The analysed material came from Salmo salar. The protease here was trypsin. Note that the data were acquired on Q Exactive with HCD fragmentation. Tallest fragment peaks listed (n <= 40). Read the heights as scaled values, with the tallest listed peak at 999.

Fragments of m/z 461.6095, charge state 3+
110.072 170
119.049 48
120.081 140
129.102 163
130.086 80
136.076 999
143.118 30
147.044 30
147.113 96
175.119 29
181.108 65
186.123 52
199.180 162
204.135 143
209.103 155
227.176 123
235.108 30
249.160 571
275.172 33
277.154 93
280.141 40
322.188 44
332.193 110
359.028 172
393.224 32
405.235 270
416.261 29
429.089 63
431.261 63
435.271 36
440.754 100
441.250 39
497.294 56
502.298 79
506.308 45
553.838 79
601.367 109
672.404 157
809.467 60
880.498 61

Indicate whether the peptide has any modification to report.
No, none to report.

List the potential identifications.
YILLAHAVAVGAGK
Certainty: very high
Not ruled out: n/a

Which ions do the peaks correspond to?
{"imm. H": 110.072, "y1-H2O": 129.102, "y1-NH3": 130.086, "imm. Y": 136.076, "y1": 147.113, "AH-CO internal": 181.108, "y2-H2O": 186.123, "IL-CO internal": 199.180, "y2": 204.135, "AH internal": 209.103, "IL internal": 227.176, "a2": 249.160, "y3": 275.172, "b2": 277.154, "AHA internal": 280.141, "LAH internal": 322.188, "y4": 332.193, "LAHA internal": 393.224, "y9²⁺": 405.235, "y5": 431.261, "LLAH internal": 435.271, "y10²⁺": 440.754, "y11²⁺": 497.294, "y6": 502.298, "y12²⁺": 553.838, "y7": 601.367, "y8": 672.404, "y9": 809.467, "y10": 880.498}